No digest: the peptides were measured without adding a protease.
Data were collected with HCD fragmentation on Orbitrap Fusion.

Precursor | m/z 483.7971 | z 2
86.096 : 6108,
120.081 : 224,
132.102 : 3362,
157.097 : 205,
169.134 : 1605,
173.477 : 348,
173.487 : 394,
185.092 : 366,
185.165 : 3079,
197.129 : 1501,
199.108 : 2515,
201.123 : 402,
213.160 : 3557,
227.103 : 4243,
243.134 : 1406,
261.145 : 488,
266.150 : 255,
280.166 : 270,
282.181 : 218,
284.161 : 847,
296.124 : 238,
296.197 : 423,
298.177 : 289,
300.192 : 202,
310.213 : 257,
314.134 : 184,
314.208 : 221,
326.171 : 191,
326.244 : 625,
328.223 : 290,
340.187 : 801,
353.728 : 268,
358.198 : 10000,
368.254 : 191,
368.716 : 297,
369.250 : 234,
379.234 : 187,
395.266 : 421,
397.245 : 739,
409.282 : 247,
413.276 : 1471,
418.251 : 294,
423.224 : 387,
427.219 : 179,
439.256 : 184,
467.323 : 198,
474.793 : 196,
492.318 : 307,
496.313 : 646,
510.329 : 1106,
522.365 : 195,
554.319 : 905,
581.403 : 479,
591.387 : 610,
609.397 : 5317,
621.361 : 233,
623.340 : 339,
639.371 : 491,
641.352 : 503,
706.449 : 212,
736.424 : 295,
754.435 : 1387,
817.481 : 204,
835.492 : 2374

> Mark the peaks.
132.102 -> y1 +L, 261.145 -> y2 +E, 358.198 -> y3 +P, 554.319 -> y5 +PV, 641.352 -> y6 +S, 754.435 -> y7 +L, 213.160 -> b2 +VL, 326.244 -> b3 +L, 413.276 -> b4 +S, 510.329 -> b5 +P, 609.397 -> b6 +V, 706.449 -> b7 +P, 835.492 -> b8 +E, 243.134 -> y2-H2O, 340.187 -> y3-H2O, 439.256 -> y4-H2O, 623.340 -> y6-H2O, 736.424 -> y7-H2O, 395.266 -> b4-H2O, 492.318 -> b5-H2O, 591.387 -> b6-H2O, 817.481 -> b8-H2O, 185.165 -> a2, 581.403 -> a6, 474.793 -> parent-H2O++, 157.097 -> SP-CO internal, 169.134 -> PV-CO internal, 185.092 -> SP internal, 197.129 -> PV internal, 199.108 -> PE-CO internal, 201.123 -> LS internal, 227.103 -> PE internal, 266.150 -> SPV-H2O internal, 280.166 -> LSP-H2O internal, 284.161 -> SPV internal, 296.197 -> LLS-H2O internal, 298.177 -> LSP internal, 314.208 -> LLS internal, 326.171 -> VPE internal, 397.245 -> LSPV internal, 423.224 -> PVPE internal, 86.096 -> imm(L/I)

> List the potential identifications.
VLLSPVPEL
Probability correct: 99%
Alternative assignments: none

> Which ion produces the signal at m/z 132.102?
The ion at m/z 132.102 is y1, corresponding to the last residue (L), charge 1+.